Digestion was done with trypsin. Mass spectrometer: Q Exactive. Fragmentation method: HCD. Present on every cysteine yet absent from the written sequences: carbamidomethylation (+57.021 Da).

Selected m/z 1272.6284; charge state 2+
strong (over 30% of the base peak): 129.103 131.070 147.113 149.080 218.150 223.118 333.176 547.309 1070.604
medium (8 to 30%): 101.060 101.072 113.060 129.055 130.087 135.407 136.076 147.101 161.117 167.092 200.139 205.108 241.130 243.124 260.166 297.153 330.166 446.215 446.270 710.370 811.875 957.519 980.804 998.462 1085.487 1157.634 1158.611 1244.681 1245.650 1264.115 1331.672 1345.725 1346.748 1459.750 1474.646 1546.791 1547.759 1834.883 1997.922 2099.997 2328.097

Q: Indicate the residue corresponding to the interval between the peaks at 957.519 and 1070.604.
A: Taking the difference yields 113.085, in agreement with leucine or isoleucine (L/I), residue mass 113.084.

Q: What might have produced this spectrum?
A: GMTRPLSTLISSSQSCQYTLDAK
Certainty: 99%

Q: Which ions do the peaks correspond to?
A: imm Q at 101.072, y1-H2O at 129.103, y1-NH3 at 130.087, imm Y at 136.076, y1 at 147.113, y2-H2O at 200.139, y2 at 218.150, TLD internal at 330.166, y3 at 333.176, b4 at 446.215, y5 at 547.309, y6 at 710.370, b9 at 957.519, y8 at 998.462, b10 at 1070.604, y9 at 1085.487, b11 at 1157.634, precursor-NH3++ at 1264.115, b14 at 1459.750, y13 at 1474.646, b15 at 1546.791, b17 at 1834.883, b18 at 1997.922